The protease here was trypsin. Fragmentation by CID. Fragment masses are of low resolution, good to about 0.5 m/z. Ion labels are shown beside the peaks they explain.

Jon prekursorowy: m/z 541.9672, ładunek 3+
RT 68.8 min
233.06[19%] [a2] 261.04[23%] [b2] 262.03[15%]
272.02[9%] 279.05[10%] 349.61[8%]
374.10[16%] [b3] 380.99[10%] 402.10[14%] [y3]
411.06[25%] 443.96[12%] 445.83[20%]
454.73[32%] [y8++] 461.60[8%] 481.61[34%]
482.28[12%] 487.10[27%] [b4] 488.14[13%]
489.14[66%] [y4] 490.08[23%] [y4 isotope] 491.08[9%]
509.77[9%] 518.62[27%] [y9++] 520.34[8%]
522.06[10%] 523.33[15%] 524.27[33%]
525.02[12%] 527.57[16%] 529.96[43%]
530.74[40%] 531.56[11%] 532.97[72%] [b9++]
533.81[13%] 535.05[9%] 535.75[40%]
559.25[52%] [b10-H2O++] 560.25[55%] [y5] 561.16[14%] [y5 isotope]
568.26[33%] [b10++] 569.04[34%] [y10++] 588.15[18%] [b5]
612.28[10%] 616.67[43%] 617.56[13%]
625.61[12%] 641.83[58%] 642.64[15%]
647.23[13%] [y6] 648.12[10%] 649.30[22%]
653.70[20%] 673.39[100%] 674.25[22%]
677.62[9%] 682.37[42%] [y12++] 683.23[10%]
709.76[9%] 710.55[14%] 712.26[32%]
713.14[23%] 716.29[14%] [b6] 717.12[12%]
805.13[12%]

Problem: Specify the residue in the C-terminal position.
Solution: It is arginine (R).

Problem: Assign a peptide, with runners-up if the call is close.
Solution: IFILTQFNSASLNR
Match probability: 0.99
Also possible: none found

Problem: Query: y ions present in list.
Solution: y3, y4, y5, y6, y8, y9, y10 and y12.